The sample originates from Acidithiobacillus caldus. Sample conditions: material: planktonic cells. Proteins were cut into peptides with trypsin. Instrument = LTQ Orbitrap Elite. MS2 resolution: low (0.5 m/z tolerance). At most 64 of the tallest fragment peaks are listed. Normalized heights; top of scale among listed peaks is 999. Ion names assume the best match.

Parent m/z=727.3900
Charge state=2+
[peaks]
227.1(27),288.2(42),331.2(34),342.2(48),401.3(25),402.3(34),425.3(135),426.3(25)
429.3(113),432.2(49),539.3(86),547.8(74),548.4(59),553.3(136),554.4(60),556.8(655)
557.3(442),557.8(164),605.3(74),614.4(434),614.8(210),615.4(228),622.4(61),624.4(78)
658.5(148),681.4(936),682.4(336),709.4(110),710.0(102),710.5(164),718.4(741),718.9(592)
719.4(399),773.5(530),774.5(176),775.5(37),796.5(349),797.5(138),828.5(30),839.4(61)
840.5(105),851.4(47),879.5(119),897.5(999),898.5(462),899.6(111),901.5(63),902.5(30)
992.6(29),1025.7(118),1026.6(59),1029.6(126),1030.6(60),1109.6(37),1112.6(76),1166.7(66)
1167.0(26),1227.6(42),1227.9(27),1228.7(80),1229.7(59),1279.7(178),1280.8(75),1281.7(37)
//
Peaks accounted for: 288.2 is y2 +IR, 425.3 is y3 +H, 553.3 is y4 +Q, 624.4 is y5 +A, 681.4 is y6 +G, 796.5 is y7 +D, 897.5 is y8 +T, 1025.7 is y9 +K, 1112.6 is y10 +S, 556.8 is y10++, 1227.6 is y11 +D, 614.4 is y11++, 227.1 is b2 +LL, 342.2 is b3 +D, 429.3 is b4 +S, 557.3 is b5 +K, 658.5 is b6 +T, 773.5 is b7 +D, 901.5 is b9 +GA, 1029.6 is b10 +Q, 1166.7 is b11 +H, 1279.7 is b12 +I, 879.5 is y8-H2O, 547.8 is y10-H2O++, 605.3 is y11-H2O++, 539.3 is b5-H2O, 401.3 is a4, 718.4 is precursor-H2O++, 426.3 is y3 isotope, 554.4 is y4 isotope, 682.4 is y6 isotope, 774.5 is b7 isotope, 797.5 is y7 isotope, 898.5 is y8 isotope, 902.5 is b9 isotope, 1026.6 is y9 isotope, 1030.6 is b10 isotope, 1280.8 is b12 isotope
Ranking:
* LLDSKTDGAQHIR (0.99)
Chemical formula: C61H104N20O21
Calculated monoisotopic mass: 1452.7685 Da
Precursor mass error: -2.1 ppm
Explained intensity: 74%
Cleavages seen: 11 of 12
Protein's organism: Acidithiobacillus caldus
Neutral mass: 1452.765 Da
Order not shown by the fragments: none